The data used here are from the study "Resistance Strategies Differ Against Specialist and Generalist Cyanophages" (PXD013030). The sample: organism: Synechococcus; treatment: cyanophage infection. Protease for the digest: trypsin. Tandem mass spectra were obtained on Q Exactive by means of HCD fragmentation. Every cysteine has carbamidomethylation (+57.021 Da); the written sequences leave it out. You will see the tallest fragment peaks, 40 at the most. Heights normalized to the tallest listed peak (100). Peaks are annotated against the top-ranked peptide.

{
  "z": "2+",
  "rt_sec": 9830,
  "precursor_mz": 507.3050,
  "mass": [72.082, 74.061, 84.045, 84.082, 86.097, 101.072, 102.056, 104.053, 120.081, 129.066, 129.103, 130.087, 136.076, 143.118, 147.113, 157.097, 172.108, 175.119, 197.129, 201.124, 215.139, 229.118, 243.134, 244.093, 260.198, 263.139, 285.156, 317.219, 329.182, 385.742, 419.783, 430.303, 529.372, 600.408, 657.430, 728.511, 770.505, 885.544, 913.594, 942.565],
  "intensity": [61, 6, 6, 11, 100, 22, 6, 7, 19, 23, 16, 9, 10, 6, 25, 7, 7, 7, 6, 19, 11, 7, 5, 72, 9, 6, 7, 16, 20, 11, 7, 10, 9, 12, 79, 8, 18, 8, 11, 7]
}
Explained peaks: 147.113 [y1 +K], 260.198 [y2 +L], 317.219 [y3 +G], 430.303 [y4 +L], 529.372 [y5 +V], 600.408 [y6 +A], 657.430 [y7 +G], 885.544 [y9 +DL], 942.565 [y10 +G], 129.066 [b2 +AG], 244.093 [b3 +D], 129.103 [y1-H2O], 130.087 [y1-NH3], 101.072 [a2], 201.124 [internal DL-CO], 229.118 [internal DL], 72.082 [V immonium], 84.082 [K-NH3 immonium], 86.097 [L/I immonium]
Top hit: AGDLGAVLGLK
Chance of being right: 0.99
Modifications: none
Formula: C45H80N12O14
Calculated mass: 1012.5917 Da
Error: +3.7 ppm
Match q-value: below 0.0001
Order not shown by the fragments: none